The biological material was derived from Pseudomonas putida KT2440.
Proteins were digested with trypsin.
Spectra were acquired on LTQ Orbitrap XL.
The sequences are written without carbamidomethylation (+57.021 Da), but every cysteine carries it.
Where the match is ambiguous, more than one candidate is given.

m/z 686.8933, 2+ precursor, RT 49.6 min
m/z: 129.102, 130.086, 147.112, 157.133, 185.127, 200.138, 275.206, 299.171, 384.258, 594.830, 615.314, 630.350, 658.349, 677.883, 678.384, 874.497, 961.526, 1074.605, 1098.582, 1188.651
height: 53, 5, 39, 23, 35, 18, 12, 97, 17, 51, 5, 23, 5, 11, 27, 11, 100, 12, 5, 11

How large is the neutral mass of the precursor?
1371.772 Da, obtained as 2 × (m/z − 1.00728).

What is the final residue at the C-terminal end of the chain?
K, lysine.

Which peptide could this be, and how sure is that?
LANLSQDDKLKK (secure)

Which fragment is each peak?
- 147.112: y1 +K
- 275.206: y2 +K
- 874.497: y7
- 961.526: y8 +S
- 1074.605: y9 +L
- 1188.651: y10 +N
- 594.830: y10^2+
- 630.350: y11^2+ +A
- 185.127: b2 +LA
- 299.171: b3 +N
- 1098.582: b10
- 129.102: y1-18
- 130.086: y1-17
- 157.133: a2
- 677.883: precursor-18^2+
- 678.384: precursor-17^2+